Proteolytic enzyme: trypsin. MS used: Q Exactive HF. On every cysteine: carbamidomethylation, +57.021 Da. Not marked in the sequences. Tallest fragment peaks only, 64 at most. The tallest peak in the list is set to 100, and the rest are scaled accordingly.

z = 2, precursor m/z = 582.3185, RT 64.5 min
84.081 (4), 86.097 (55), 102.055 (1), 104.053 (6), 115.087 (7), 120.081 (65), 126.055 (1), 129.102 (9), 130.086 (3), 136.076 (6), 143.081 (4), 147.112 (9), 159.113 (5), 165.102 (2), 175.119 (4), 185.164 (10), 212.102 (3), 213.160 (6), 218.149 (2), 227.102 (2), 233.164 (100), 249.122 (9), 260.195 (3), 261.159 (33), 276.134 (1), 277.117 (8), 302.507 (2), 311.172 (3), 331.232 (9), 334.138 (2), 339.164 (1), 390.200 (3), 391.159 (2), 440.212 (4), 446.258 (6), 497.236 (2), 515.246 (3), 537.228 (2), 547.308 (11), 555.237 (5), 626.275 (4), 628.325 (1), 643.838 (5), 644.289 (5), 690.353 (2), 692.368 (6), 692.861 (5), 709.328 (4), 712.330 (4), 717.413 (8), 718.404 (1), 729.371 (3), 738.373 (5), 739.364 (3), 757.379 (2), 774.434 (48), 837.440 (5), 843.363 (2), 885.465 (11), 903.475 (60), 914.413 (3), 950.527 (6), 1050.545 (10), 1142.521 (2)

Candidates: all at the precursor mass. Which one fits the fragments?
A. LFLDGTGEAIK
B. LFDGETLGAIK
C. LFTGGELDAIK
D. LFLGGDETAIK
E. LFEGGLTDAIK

The answer is E, LFEGGLTDAIK. Count of matched b and y ions: 6 for A, 6 for B, 7 for C, 6 for D and 11 for E.

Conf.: confident
Ion assignments: 147.112 y(1); 260.195 y(2); 331.232 y(3); 446.258 y(4); 547.308 y(5); 717.413 y(7); 774.434 y(8); 903.475 y(9); 1050.545 y(10); 261.159 b(2); 390.200 b(3); 129.102 y(1)-H2O; 130.086 y(1)-NH3; 885.465 y(9)-H2O; 233.164 a(2); 249.122 int FE-CO; 277.117 int FE; 334.138 int FEG; 391.159 int FEGG; 84.081 Imm-K-NH3; 86.097 Imm-L/I; 102.055 Imm-E; 120.081 Imm-F